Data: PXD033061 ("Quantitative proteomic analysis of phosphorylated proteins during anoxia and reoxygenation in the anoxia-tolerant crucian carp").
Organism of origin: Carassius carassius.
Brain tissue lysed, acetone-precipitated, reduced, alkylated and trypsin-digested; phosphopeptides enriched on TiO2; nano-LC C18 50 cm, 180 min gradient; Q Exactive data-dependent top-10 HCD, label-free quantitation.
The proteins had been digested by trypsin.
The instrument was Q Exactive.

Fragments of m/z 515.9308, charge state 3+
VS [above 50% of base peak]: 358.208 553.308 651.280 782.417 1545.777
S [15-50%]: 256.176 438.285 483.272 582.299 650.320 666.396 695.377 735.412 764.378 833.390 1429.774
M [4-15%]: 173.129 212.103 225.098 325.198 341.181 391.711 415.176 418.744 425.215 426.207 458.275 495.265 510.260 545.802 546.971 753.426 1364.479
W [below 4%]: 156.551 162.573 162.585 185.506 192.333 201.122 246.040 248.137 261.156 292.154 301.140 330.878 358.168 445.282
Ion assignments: b2-18 at 225.10, y2 at 261.16, y3-17 at 341.18, y3 at 358.21, b7^2+ at 391.71, precursor-98^3+ at 483.27, precursor-17^3+ at 510.26, b10-98^2+ at 545.80, y6-98 at 666.40, y6 at 764.38, b7 at 782.42, precursor at 1545.78
Ranked matches:
* QNSKPVQKT[Phospho]PPNK: probable, 90%
Error: -0.4 ppm | Explained intensity: 36% | Measured neutral mass: 1544.771 Da | Residues whose order the peaks leave open: Q1-Q7, K8-P10, N12-K13